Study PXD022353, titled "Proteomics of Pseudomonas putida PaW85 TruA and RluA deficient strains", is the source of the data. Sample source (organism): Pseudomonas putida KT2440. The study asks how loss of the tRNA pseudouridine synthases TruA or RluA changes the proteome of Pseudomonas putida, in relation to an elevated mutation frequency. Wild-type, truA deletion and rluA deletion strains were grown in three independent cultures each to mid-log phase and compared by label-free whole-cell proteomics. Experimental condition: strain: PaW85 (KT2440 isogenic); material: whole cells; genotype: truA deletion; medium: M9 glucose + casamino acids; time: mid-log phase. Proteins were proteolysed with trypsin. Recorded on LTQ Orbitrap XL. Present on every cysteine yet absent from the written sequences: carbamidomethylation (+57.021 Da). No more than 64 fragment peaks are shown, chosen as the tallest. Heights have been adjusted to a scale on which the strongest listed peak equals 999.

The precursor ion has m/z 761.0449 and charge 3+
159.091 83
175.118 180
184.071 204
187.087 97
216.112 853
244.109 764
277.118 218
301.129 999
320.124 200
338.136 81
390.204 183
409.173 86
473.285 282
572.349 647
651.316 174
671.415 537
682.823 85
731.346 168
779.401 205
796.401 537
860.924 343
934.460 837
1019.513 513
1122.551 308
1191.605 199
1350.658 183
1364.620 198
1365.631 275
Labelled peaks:
651.316	y6
779.401	y7
390.204	y7 2+
1122.551	y10
1350.658	y12
796.401	y14 2+
860.924	y15 2+
934.460	y16 2+
1019.513	y18 2+
244.109	b2
301.129	b3
731.346	y13-NH3 2+
216.112	a2
277.118	FE internal
159.091	immonium W
Best hit: GWGLFEIQDIDLDKGTCSVK
Confidence in the match: probable
Mods: only the fixed ones
Formula: C101H157N25O33S
Calculated mass: 2280.1096 Da
Mass error: +1.4 ppm
Intensity explained: 67%
Backbone bonds with an ion: 9 of 19
From protein: 4-vinyl reductase 4VR domain-containing protein (PP_0309, Q88R25)
Position in protein: 92-111
Protein's organism: Pseudomonas putida
Stretches of unproven order: G1-W2, I7-Q8, D9-I10, D11-D13, G15-K20